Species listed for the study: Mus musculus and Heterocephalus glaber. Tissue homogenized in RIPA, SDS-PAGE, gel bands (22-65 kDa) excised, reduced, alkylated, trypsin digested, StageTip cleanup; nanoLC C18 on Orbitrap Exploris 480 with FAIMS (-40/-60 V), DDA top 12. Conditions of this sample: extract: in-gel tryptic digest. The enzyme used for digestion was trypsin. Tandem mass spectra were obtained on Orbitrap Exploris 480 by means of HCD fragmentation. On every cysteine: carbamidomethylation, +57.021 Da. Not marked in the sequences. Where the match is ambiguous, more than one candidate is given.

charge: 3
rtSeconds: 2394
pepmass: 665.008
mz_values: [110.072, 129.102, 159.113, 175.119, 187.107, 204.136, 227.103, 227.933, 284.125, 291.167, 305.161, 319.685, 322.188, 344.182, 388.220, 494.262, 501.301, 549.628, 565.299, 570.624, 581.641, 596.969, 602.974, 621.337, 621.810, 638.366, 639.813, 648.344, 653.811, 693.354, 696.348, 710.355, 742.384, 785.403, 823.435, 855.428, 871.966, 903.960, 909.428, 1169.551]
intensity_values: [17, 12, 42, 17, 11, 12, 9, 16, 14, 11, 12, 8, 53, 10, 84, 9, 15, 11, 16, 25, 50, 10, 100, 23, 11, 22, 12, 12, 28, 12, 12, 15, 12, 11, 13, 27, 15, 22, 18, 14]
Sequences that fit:
  SVPPEGLAQSELM(ox)HLPSGK, probability 0.99
Modifications: oxidation on M13
Formula: C86H141N23O29S
Monoisotopic mass: 1991.9986 Da
Intensity explained: 61%
Cleavages seen: 10 of 18
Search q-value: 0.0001
Assignments: Imm-H = 110.072 | y1-H2O = 129.102 | a2 = 159.113 | b2 = 187.107 | y2 = 204.136 | PEG internal = 284.125 | y3 = 291.167 | y6²⁺ = 319.685 | y4 = 388.220 | PPEGL internal = 494.262 | y5 = 501.301 | PPEGLA internal = 565.299 | y16³⁺ = 570.624 | y17³⁺ = 602.974 | y6-NH3 = 621.337 | y11²⁺ = 621.810 | y6 = 638.366 | y14²⁺ = 742.384 | y7 = 785.403 | y16-CH4SO²⁺ = 823.435 | y16²⁺ = 855.428 | y17²⁺ = 903.960